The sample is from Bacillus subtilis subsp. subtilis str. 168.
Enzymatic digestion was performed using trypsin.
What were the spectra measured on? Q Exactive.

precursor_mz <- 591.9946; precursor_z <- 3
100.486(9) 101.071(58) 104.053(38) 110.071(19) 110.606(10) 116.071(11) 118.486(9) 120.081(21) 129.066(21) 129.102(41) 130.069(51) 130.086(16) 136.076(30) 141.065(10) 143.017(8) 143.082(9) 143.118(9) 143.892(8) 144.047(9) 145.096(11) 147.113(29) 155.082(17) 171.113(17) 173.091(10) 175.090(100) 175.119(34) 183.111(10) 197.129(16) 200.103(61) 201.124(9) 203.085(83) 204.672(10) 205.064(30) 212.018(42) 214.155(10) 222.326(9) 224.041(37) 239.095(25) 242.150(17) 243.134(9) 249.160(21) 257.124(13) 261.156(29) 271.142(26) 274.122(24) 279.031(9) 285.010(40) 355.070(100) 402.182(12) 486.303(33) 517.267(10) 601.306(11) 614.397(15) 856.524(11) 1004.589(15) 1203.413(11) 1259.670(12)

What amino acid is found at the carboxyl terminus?
It is lysine (K).

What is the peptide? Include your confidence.
MAAQIGAQFLEKPKGGK (secure)

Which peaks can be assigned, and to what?
147.113 [y1] | 261.156 [y3] | 486.303 [y5] | 614.397 [y6] | 856.524 [y8] | 203.085 [b2] | 274.122 [b3] | 402.182 [b4] | 129.102 [y1-H2O] | 130.086 [y1-NH3] | 175.090 [a2] | 242.150 [internal IGA] | 257.124 [internal GAQ] | 271.142 [internal AAQ] | 101.071 [imm. Q] | 104.053 [imm. M] | 120.081 [imm. F]

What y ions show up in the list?
y1, y3, y5, y6 and y8.